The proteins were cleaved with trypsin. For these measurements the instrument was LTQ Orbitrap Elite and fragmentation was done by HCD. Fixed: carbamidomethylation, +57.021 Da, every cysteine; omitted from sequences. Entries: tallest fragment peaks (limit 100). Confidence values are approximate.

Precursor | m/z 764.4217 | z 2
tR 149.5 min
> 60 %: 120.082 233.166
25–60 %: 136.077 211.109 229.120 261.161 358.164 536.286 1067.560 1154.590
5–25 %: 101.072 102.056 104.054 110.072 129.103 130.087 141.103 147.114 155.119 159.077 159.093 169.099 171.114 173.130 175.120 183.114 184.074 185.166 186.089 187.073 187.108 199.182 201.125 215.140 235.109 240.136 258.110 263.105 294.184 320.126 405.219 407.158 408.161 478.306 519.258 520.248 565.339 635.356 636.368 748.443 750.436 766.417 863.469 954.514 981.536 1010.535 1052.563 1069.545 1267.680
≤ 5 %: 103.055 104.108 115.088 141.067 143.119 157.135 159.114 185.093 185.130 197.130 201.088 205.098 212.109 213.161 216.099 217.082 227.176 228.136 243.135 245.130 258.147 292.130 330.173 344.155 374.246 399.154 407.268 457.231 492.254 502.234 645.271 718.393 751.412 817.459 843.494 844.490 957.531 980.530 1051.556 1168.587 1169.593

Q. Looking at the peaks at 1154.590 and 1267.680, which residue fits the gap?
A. The peaks are 113.090 apart, matching leucine or isoleucine (L/I) with residue mass 113.084.

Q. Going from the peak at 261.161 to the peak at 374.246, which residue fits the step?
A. The gap equals 113.085 and corresponds to leucine or isoleucine (L/I), which has a residue mass of 113.084.

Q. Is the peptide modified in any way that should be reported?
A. No reportable modification.

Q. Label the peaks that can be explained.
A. y1 175.120, y4 536.286, y5 635.356, y6 748.443, y7 863.469, y8 1010.535, y9 1067.560, y10 1154.590, y11 1267.680, b2 261.161, b3 374.246, y4-NH3 519.258, a2 233.166, internal LS-CO 173.130, internal LS-H2O 183.114, internal LV-CO 185.166, internal VP 197.130, internal LS 201.125, internal GF 205.098, internal LV 213.161, internal DL 229.120, internal FD-CO 235.109, internal LSG-H2O 240.136, internal LSG 258.147, internal FD 263.105, internal SGF 292.130, internal GFD 320.126, internal FLSG 405.219, internal SGFD 407.158, imm(F) 120.082, imm(Y) 136.077

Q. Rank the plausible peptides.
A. LFLSGFDLVPTYR
Posterior probability: 99%

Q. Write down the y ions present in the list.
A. y1, y4, y5, y6, y7, y8, y9, y10 and y11.